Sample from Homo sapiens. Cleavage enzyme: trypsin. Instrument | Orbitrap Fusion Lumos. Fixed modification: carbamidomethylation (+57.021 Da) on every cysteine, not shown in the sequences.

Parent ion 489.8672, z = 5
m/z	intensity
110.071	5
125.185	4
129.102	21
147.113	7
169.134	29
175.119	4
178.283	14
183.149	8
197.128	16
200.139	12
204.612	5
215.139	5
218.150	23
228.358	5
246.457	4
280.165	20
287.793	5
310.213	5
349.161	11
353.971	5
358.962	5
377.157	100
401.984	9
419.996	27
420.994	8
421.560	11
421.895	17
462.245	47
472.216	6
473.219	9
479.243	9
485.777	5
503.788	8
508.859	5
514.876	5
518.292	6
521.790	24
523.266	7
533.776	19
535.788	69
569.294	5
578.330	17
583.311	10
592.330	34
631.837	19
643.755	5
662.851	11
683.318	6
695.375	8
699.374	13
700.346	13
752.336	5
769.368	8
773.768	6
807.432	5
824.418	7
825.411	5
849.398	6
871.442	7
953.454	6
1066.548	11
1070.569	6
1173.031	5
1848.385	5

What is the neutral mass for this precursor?
2444.300 Da, which is the difference m/z − 1.00728 multiplied by 5.

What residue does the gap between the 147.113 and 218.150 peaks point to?
For a gap of 71.037, the match is alanine (A), with residue mass 71.037.

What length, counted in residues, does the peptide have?
21 amino acid residues.

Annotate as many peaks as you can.
y(1) +K 147.113, y(2) +A 218.150, y(6) 695.375, y(7) +E 824.418, y(8) +E 953.454, y(9) +L 1066.548, y(9) 2+ 533.776, y(10) 2+ +V 583.311, y(11) 2+ +P 631.837, y(11) 3+ 421.560, b(2) +AK 200.139, b(8) 2+ 479.243, b(9) +L 1070.569, b(9) 2+ 535.788, b(10) 2+ +I 592.330, y(1)-H2O 129.102, int. IPV 310.213

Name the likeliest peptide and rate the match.
AKM[+15.9949]DELRPLIPVLEEYKADAK, 99%

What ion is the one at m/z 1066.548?
The peak at m/z 1066.548 is y(9): the last 9 residues (LEEYKADAK), charge 1+.

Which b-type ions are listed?
b2, b8, b9 and b10.

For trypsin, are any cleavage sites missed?
Yes: after K2 and K17 (2 in all).